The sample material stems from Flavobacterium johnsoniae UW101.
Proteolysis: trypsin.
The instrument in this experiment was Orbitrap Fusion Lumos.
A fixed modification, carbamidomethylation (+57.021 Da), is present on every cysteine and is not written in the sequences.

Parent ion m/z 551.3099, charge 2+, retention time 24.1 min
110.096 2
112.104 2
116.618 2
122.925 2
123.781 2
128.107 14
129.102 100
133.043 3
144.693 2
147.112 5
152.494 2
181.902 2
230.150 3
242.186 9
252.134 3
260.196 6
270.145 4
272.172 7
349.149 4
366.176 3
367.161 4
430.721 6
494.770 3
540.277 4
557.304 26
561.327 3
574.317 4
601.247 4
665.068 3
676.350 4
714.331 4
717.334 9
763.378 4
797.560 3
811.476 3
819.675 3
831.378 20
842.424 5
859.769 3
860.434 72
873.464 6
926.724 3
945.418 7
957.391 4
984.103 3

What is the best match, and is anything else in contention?
IKPSDATELK
Assignment confidence: 0.99

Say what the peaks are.
129.102 = y1-H2O; 147.112 = y1; 242.186 = b2; 260.196 = y2; 430.721 = y8^2; 494.770 = y9^2; 561.327 = y5; 601.247 = int PSDATE; 676.350 = y6; 763.378 = y7; 842.424 = b8; 860.434 = y8

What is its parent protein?
Thioesterase superfamily protein (Fjoh_0987, A5FLA1), residues 156 to 165.

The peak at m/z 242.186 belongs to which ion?
For m/z 242.186, the assignment is b2: the first 2 residues (IK), charge 1+.

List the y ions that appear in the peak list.
y1, y2, y5, y6, y7, y8 and y9.

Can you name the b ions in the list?
b2 and b8.